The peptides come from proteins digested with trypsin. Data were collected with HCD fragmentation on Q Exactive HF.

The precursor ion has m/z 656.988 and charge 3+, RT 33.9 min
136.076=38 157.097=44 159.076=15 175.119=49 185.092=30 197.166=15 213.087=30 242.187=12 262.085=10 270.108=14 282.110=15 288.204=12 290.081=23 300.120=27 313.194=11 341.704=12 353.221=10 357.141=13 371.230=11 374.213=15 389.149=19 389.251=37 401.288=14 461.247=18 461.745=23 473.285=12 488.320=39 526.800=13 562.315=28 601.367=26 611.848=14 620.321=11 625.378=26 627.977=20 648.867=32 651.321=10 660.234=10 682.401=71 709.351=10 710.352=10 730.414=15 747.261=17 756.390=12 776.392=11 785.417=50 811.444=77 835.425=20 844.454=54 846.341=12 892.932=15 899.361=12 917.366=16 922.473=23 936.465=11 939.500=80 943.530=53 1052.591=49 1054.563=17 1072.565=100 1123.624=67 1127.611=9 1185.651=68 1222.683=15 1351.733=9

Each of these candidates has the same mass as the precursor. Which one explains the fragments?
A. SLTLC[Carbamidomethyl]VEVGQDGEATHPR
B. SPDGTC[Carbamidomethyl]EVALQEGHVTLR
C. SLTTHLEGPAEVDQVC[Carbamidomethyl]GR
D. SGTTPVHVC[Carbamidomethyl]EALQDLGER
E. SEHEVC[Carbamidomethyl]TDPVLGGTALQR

Chosen: B (SPDGTC[Carbamidomethyl]EVALQEGHVTLR).

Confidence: 98%
Interpreted peaks:
157.097 a2
159.076 int GT
175.119 y1
185.092 b2
213.087 int PD
262.085 int TC[Carbamidomethyl]
270.108 int PDG
282.110 b3-H2O
288.204 y2
290.081 int C[Carbamidomethyl]E
300.120 b3
313.194 y5++
341.704 y6++
357.141 b4
389.149 int C[Carbamidomethyl]EV
389.251 y3
461.247 y8-H2O++
461.745 y8-NH3++
488.320 y4
526.800 y9++
562.315 y10++
611.848 y11++
625.378 y5
627.977 y17+++
660.234 int PDGTC[Carbamidomethyl]E
682.401 y6
747.261 b7
756.390 y13++
811.444 y7
835.425 y15++
892.932 y16++
899.361 b9-H2O
917.366 b9
922.473 y8-NH3
939.500 y8
1052.591 y9
1123.624 y10
1222.683 y11
1351.733 y12